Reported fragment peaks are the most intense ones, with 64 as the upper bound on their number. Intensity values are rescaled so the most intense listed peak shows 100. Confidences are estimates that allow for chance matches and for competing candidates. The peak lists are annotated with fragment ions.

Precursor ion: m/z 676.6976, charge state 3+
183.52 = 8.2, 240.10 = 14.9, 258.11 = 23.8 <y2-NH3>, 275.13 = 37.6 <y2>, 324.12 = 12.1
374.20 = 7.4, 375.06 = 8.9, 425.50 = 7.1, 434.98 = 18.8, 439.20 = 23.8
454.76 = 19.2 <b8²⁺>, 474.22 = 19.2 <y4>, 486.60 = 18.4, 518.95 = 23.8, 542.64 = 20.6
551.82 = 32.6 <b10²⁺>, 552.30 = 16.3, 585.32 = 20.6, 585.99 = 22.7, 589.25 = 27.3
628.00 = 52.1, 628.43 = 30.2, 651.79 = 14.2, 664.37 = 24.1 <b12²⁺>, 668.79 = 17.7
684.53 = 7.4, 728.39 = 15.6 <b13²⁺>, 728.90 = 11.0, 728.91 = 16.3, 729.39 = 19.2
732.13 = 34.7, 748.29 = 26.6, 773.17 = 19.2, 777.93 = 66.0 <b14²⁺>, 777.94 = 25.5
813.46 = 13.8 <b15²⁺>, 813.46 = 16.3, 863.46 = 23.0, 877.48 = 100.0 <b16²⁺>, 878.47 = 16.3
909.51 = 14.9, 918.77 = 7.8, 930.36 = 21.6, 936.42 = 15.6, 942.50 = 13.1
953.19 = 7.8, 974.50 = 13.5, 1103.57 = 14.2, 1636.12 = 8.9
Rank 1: RLANRAPEPPPQQVAQQQ
Match probability: 90%
Modifications: none
Formula: C86H142N30O27
Monoisotopic mass: 2027.0661 Da
Intensity explained: 34%
Cleavages seen: 7 of 17
Observed mass: 2027.071 Da
Order not fixed by the main ion series: R1-E8, P11-Q12

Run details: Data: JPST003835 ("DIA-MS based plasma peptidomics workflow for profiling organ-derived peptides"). The material is from Mus musculus. Recorded for this sample: material: cerebellum; extract: endogenous peptide extract. Protease treatment was omitted before the peptides were measured. Spectra from timsTOF HT.